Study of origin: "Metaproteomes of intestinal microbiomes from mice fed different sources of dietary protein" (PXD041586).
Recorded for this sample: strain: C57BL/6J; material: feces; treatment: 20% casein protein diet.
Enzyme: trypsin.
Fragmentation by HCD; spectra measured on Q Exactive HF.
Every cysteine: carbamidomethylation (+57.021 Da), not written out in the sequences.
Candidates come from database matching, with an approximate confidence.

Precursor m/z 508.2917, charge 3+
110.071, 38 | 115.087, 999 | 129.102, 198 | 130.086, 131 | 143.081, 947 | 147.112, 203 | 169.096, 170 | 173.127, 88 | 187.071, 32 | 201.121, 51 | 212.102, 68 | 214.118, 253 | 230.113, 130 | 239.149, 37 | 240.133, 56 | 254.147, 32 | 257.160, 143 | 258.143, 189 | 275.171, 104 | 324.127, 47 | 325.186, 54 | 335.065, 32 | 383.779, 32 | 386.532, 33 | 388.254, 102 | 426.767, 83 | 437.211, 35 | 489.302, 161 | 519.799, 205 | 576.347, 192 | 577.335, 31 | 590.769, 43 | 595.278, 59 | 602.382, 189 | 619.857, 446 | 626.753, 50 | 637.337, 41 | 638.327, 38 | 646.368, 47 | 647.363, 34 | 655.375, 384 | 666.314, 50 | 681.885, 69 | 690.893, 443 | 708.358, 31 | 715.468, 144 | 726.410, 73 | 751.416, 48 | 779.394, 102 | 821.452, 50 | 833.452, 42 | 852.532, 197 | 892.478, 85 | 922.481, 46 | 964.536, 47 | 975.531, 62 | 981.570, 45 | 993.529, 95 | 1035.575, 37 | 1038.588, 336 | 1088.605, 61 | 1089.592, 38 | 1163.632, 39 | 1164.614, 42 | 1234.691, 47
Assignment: AAAASLGEHILTLQK
Match probability: 0.99
Competing matches: none
Mods: none
Share of listed intensity explained: 81%
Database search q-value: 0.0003
Protein: Aminopeptidase NAALADL1 (Naaladl1, Q7M758)
Order taken from the database: none
What each peak is: 110.07 imm(H), 115.09 a2, 129.10 y1-H2O, 130.09 y1-NH3, 143.08 b2, 147.11 y1, 173.13 internal SL-CO, 187.07 internal GE, 201.12 internal SL, 212.10 internal AAS-H2O, 214.12 b3, 230.11 internal AAS, 257.16 y2-H2O, 258.14 y2-NH3, 275.17 y2, 324.13 internal GEH, 388.25 y3, 426.77 y7^2+, 437.21 internal LGEH, 489.30 y4, 519.80 y9^2+, 576.35 y10^2+, 602.38 y5, 619.86 y11^2+, 646.37 y12-H2O^2+, 655.38 y12^2+, 681.89 y13-H2O^2+, 690.89 y13^2+, 715.47 y6, 726.41 y14^2+, 852.53 y7, 964.54 y8-NH3, 981.57 y8, 1038.59 y9